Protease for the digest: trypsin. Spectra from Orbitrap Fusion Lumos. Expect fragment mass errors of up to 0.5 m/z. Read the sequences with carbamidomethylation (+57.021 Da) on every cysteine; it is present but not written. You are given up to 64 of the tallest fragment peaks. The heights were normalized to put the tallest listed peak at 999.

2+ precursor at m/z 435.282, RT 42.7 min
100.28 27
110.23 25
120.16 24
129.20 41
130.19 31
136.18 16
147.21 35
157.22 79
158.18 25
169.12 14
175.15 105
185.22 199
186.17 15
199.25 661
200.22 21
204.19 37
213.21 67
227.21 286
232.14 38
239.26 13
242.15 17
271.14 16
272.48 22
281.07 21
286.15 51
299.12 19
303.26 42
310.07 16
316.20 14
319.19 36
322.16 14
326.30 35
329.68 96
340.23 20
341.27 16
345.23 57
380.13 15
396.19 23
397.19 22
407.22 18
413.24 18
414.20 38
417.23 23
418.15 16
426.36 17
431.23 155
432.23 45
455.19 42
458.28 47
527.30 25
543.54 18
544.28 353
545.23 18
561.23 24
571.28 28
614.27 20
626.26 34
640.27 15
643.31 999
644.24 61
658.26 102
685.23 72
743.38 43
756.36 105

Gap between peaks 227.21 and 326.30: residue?
gap=99.09; residue=valine (V); residue mass=99.07

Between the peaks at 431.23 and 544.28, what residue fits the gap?
Measured gap 113.05 versus residue mass 113.08: a match to leucine or isoleucine (L/I).

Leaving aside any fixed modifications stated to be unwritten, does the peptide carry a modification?
No, none to report.

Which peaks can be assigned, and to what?
y1 +R 175.15, y2 +Q 303.26, y3 +Q 431.23, y4 +L 544.28, y5 +V 643.31, y6 +I 756.36, b2 +LI 227.21, b3 +V 326.30, y2-NH3 286.15, y3-NH3 414.20, y4-NH3 527.30, y5-NH3 626.26, a2 199.25, y3+i 432.23, y4+i 545.23, y5+i 644.24

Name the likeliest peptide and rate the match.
{"LIVLQQR": 0.99}

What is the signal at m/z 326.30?
Ion b3 is the peak at m/z 326.30: the first 3 residues (LIV), charge 1+.

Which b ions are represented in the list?
b2 and b3.

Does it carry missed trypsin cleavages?
Missed sites: 0.